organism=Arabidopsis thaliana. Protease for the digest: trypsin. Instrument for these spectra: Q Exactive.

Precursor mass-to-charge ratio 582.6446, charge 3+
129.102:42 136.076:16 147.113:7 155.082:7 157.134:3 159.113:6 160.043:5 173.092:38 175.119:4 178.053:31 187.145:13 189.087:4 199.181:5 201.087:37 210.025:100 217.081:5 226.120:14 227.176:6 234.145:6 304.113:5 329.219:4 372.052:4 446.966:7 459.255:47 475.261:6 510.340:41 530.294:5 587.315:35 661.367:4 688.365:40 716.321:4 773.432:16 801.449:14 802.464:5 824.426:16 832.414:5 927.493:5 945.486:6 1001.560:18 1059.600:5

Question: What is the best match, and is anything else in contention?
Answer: AESESLKSILTGAPQSK
Estimated confidence: highly likely, 90%
Runners-up: none

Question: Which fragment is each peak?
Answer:
- y1-18, 129.10
- y1, 147.11
- a2, 173.09
- int(ES-28), 189.09
- int(IL-28), 199.18
- b2, 201.09
- int(ES), 217.08
- int(PQ), 226.12
- int(IL), 227.18
- y2, 234.15
- int(SES), 304.11
- int(SLK), 329.22
- y4, 459.26
- y5, 530.29
- y6, 587.32
- y7, 688.37
- y15^2, 773.43
- y8, 801.45
- b8, 832.41
- b9-18, 927.49
- b9, 945.49
- y10, 1001.56

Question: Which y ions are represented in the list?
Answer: y1, y2, y4, y5, y6, y7, y8, y10 and y15.

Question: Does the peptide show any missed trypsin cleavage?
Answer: n = 1; after K7.

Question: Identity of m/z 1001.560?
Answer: Identity of m/z 1001.560: y10 - the last 10 residues (SILTGAPQSK), charge 1+.

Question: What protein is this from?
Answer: Dynamin-2A (DRP2A, Q9SE83), residues 264 to 280 (not unique: other genes encoding it, 7).